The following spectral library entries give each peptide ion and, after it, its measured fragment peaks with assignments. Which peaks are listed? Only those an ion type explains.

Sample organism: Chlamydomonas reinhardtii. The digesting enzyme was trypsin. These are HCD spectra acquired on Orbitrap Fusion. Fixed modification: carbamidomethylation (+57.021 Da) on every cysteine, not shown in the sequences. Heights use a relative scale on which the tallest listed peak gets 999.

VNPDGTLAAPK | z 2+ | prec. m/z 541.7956
- [129.102,39] (y1-H2O)
- [147.113,22] (y1)
- [169.097,163] (internal AP)
- [185.092,38] (internal PD-CO)
- [186.124,81] (a2)
- [197.092,164] (b2-NH3)
- [213.087,52] (internal PD)
- [214.118,292] (b2)
- [226.155,40] (y2-H2O)
- [244.165,283] (y2)
- [270.108,20] (internal PDG)
- [315.202,99] (y3)
- [343.196,22] (internal GTLA)
- [371.156,36] (internal PDGT)
- [386.239,74] (y4)
- [426.234,109] (y9-H2O++)
- [435.239,999] (y9++)
- [483.255,18] (y10-H2O++)
- [492.261,46] (y10++)
- [499.324,51] (y5)
- [533.281,24] (prec-NH3++)
- [555.277,67] (internal PDGTLA)
- [600.371,27] (y6)
- [657.393,196] (y7)
- [754.411,18] (y8-H2O)
- [772.420,211] (y8)
- [869.472,863] (y9)
- [983.516,24] (y10)
Confidence: secure, 99%

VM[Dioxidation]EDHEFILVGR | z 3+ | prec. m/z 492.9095
- [110.071,292] (immonium H)
- [120.081,218] (immonium F)
- [175.119,171] (y1)
- [232.140,165] (y2)
- [263.106,187] (b2)
- [331.209,444] (y3)
- [444.293,947] (y4)
- [545.166,238] (internal M[Dioxidation]EDH)
- [557.377,387] (y5)
- [598.806,237] (y10-H2O++)
- [689.326,999] (y11++)
- [704.447,277] (y6)
- [773.276,218] (b6)
- [833.488,388] (y7)
- [920.345,333] (b7)
Confidence: probable, 90%